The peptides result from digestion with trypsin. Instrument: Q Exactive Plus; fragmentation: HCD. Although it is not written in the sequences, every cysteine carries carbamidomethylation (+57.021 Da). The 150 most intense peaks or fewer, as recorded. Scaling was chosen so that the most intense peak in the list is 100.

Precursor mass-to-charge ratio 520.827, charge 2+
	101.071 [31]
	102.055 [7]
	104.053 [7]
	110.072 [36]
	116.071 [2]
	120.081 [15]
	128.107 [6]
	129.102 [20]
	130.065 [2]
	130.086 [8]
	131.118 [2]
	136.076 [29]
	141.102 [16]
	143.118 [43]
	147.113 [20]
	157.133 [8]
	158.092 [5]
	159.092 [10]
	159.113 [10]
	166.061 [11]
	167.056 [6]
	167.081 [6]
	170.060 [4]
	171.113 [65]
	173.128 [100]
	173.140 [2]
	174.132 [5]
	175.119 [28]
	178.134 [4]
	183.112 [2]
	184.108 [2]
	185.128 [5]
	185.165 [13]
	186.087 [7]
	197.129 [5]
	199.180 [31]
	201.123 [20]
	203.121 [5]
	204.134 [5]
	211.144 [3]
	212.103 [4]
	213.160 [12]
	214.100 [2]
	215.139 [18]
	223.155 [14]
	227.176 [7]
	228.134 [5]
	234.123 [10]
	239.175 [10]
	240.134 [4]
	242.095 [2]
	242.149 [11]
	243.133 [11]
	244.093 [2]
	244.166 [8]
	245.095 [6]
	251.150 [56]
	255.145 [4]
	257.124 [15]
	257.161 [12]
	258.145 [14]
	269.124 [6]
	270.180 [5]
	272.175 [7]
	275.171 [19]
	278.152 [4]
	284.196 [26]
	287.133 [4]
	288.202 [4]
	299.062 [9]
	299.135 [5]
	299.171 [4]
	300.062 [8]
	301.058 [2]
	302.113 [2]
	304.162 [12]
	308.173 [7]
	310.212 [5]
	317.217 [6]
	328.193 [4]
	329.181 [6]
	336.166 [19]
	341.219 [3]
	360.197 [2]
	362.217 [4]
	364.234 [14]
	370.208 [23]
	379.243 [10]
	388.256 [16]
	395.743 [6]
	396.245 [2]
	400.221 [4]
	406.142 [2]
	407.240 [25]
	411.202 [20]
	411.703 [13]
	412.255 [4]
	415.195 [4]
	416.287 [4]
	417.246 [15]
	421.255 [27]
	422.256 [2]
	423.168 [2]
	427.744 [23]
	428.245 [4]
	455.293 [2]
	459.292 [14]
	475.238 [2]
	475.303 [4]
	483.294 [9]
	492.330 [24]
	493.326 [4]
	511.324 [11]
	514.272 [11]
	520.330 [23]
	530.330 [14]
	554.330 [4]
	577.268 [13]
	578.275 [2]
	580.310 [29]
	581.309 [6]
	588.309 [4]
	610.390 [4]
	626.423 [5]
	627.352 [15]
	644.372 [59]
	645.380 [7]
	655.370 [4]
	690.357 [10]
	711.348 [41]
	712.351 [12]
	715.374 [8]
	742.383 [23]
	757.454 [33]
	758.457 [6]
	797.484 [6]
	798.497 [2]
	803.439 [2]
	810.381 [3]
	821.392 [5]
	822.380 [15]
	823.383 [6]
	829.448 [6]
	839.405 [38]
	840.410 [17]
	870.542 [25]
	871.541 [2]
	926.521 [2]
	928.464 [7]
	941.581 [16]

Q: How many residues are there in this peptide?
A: The peptide has 10 residues.

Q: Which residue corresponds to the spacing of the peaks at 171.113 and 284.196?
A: The residue matching the gap of 113.083 is leucine or isoleucine (L/I), residue mass 113.084.

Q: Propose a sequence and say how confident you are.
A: VALINAAIQK
Confidence: confident

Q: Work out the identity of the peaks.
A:
ion	m/z
Q immonium	101.071
y1-H2O	129.102
y1-NH3	130.086
a2	143.118
y1	147.113
b2	171.113
int. NAA	257.124
y2-H2O	257.161
y2-NH3	258.145
y2	275.171
b3	284.196
int. INA	299.171
int. LIN	341.219
int. INAA	370.208
y3	388.256
int. ALIN	412.255
y4	459.292
b5	511.324
y5	530.330
y6	644.372
y6 M+1	645.380
y7	757.454
y7 M+1	758.457
y8	870.542
y8 M+1	871.541
y9	941.581

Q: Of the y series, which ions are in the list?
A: y1, y2, y3, y4, y5, y6, y7, y8 and y9.